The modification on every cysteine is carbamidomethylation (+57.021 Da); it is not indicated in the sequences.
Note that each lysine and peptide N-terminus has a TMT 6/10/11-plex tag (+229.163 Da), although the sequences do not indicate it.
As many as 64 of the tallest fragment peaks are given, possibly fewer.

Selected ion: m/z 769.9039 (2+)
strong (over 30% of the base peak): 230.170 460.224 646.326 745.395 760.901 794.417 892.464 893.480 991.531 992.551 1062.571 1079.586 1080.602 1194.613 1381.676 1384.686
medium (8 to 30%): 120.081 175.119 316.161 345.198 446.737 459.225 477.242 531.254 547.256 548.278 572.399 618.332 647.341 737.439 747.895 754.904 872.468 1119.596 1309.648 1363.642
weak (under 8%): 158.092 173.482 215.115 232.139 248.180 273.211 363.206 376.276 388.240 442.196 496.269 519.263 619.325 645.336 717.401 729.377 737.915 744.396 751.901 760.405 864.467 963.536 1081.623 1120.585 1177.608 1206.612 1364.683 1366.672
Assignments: [(175.119, "y(1)"), (232.139, "y(2)"), (477.242, "y(5)"), (548.278, "y(6)"), (794.417, "y(8)"), (893.480, "y(9)"), (992.551, "y(10)"), (1079.586, "y(11)"), (1194.613, "y(12)"), (345.198, "b(1)"), (460.224, "b(2)"), (547.256, "b(3)"), (646.326, "b(4)"), (745.395, "b(5)"), (892.464, "b(6)"), (991.531, "b(7)"), (1062.571, "b(8)"), (1119.596, "b(9)"), (1206.612, "b(10)"), (1364.683, "b(12)"), (158.092, "y(1)-NH3"), (215.115, "y(2)-NH3"), (316.161, "y(3)-NH3"), (531.254, "y(6)-NH3"), (519.263, "a(3)"), (618.332, "a(4)"), (717.401, "a(5)"), (864.467, "a(6)"), (963.536, "a(7)"), (760.901, "precursor-H2O++"), (120.081, "F immonium"), (230.170, "intact tag")]
Shortlist:
#1 DDSVVFVAGSTGR | high
Modifications: only the fixed ones; Elemental formula: C63[13C]4H108N17[15N]O23; Calculated mass: 1537.7939 Da; Cleavages seen: 12 of 12; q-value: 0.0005; From protein: NAD(P)-binding domain-containing protein (CHLRE_06g269050v5, A0A2K3DN68); Location: 93-105; Residues whose order the peaks leave open: none

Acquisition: Species: Chlamydomonas reinhardtii. Sample conditions: material: extracellular vesicles from culture medium. The protease here was trypsin. Acquired on Orbitrap Fusion with HCD.